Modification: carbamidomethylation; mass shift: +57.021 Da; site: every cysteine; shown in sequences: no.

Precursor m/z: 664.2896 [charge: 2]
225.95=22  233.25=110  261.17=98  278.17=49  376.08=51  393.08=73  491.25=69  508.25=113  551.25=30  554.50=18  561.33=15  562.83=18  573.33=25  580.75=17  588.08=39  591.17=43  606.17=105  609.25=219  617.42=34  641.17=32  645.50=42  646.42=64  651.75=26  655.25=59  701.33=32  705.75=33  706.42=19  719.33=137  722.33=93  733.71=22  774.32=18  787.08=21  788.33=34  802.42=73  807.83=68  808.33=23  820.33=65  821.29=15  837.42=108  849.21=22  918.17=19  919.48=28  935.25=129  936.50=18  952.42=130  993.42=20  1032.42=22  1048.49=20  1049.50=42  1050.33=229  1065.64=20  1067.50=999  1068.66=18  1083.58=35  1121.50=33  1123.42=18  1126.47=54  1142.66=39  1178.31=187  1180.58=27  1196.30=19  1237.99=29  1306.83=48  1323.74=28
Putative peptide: FLDDDLTDDKM
Est. probability: 0.99
Alternative assignments: none found
Mods: none | Theoretical neutral mass: 1326.5649 Da | Precursor mass error: -0.2 ppm | Share of listed intensity explained: 67% | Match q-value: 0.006 | Specificity: one end was not made by the enzyme | Stretches of unproven order: K10-M11
Interpreted peaks:
1067.50  y9
1050.33  b9
609.25  y5
719.33  b6
952.42  y8
935.25  b8
508.25  y4
233.25  a2
837.42  y7
606.17  b5
261.17  b2
722.33  y6
802.42  b7-H2O
393.08  y3
491.25  b4
655.25  p-H2O^2
278.17  y2
1049.50  y9-H2O
701.33  b6-H2O
1180.58  y10
1032.42  b9-H2O
1068.66  y9 M+1

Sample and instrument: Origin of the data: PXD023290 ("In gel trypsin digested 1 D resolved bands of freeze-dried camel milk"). This sample is of Camelus dromedarius origin. Conditions of this sample: material: milk powder; treatment: freeze drying; extract: soluble protein fraction, in-gel trypsin digest. Proteolysis: trypsin. MS instrument: LTQ Orbitrap XL. The fragment scans are low resolution (about ±0.5 m/z).